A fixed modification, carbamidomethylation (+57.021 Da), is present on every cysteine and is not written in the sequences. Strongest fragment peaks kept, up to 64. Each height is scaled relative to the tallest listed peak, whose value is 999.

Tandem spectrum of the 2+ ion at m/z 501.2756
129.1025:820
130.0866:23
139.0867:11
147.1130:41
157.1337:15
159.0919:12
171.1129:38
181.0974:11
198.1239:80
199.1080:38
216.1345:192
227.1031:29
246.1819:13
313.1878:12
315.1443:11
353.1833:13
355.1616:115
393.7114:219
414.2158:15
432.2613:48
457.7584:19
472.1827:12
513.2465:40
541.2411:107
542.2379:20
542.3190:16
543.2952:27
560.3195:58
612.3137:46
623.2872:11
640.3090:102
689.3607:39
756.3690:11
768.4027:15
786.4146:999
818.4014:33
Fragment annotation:
y(1)	147.1130
y(2)	246.1819
y(3)	432.2613
y(4)	560.3195
y(5)	689.3607
y(6)	786.4146
y(6)^2+	393.7114
y(7)^2+	457.7584
b(2)	216.1345
b(3)	313.1878
b(6)	756.3690
y(1)-H2O	129.1025
y(1)-NH3	130.0866
y(4)-NH3	543.2952
y(6)-H2O	768.4027
b(2)-H2O	198.1239
b(2)-NH3	199.1080
int PE	227.1031
int QW	315.1443
int PEQ	355.1616
int QWV	414.2158
int PEQW	541.2411
int PEQWV	640.3090
Imm-W	159.0919
Rank 1: SKPEQWVK 99%
Calculated monoisotopic mass: 1000.5342 Da
Mass error: +2.5 ppm
Precursor neutral mass: 1000.537 Da

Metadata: Source organism: Homo sapiens. The data were collected using HCD fragmentation.